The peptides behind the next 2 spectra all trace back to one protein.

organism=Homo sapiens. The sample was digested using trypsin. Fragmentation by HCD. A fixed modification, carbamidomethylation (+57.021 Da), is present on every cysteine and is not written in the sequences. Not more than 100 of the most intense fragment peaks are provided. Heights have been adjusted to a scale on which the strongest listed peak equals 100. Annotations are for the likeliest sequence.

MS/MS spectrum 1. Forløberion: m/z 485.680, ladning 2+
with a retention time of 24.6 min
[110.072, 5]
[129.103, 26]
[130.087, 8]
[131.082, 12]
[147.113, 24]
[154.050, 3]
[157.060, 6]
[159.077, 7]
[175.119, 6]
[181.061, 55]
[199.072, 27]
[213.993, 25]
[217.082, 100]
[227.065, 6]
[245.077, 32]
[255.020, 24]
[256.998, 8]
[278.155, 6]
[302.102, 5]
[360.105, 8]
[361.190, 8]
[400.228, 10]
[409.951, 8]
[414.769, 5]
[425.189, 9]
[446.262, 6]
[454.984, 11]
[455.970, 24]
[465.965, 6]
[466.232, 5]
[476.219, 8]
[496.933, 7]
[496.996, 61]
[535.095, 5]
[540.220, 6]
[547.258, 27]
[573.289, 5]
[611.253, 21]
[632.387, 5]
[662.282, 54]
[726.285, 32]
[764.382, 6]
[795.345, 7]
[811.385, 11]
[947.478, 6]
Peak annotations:
y_1 +K	147.113
y_2 +M	278.155
y_3 +M[Oxidation]	425.189
y_4 +D	540.220
y_5 +A	611.253
y_6 +D	726.285
b_2 +DE	245.077
b_3 +D	360.105
y_1-H2O	129.103
y_1-NH3	130.087
y_3-CH4SO	361.190
y_4-CH4SO	476.219
y_5-CH4SO	547.258
y_6-CH4SO	662.282
b_2-H2O	227.065
a_2	217.082
internal-DAD	302.102
Interpretation: DEDADM[Oxidation]MK 0.90; DEDADMM[Oxidation]K 0.05
These differ only in where the modification sits.

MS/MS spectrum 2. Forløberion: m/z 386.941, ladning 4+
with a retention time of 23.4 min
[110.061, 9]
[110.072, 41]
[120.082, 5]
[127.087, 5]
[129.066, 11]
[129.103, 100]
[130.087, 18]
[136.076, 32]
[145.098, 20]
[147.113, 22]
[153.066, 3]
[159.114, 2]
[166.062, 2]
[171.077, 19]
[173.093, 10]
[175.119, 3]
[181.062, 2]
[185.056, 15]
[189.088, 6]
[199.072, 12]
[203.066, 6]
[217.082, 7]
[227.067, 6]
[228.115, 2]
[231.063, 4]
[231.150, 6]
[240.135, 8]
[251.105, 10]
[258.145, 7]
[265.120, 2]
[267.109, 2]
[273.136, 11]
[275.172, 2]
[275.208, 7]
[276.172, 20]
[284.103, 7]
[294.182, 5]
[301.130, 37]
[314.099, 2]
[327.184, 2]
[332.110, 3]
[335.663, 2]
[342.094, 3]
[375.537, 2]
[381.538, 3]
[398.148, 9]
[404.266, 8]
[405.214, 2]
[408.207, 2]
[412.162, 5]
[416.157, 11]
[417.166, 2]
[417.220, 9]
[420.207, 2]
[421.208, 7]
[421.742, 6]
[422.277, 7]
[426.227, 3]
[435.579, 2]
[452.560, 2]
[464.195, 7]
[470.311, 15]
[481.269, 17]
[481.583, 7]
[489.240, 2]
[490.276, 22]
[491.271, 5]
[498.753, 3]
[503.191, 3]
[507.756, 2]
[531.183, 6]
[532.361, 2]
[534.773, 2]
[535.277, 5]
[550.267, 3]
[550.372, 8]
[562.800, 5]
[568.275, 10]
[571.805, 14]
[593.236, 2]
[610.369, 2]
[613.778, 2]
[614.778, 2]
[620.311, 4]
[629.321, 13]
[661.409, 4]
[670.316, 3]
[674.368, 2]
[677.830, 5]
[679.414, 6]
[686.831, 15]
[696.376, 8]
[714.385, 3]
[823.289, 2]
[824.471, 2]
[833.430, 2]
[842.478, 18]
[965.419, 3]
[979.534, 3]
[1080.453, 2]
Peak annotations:
y_1 +K	147.113
y_2 +K	275.208
y_3 +F	422.277
y_4 +K	550.372
y_5 +E	679.414
y_6 +Y	842.478
y_6++	421.742
y_7 +H	979.534
y_7++	490.276
y_7+++	327.184
y_8++ +Y	571.805
y_8+++	381.538
y_9++ +D	629.321
y_10++ +D	686.831
b_2 +AT	173.093
y_1-H2O	129.103
y_1-NH3	130.087
y_3-H2O	404.266
y_4-H2O	532.361
y_5-H2O	661.409
y_6-H2O	824.471
y_7-H2O++	481.269
y_8-H2O++	562.800
y_9-H2O++	620.311
y_10-H2O++	677.830
a_2	145.098
internal-TDD-H2O	314.099
internal-TDD	332.110
internal-EKF	405.214
internal-DYH	416.157
internal-YEK	421.208
internal-YHY	464.195
internal-DDYH	531.183
internal-YEKF	568.275
internal-YHYE	593.236
imm H	110.072
imm F	120.082
imm Y	136.076
Interpretation: ATDDYHYEKFKK 0.99

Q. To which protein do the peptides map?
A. Splicing factor C9orf78 (C9orf78, Q9NZ63).

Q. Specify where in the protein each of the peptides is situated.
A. DEDADMMK (110-117), ATDDYHYEKFKK (273-284).

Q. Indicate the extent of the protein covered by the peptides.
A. A total of 20 of 289 residues (7%).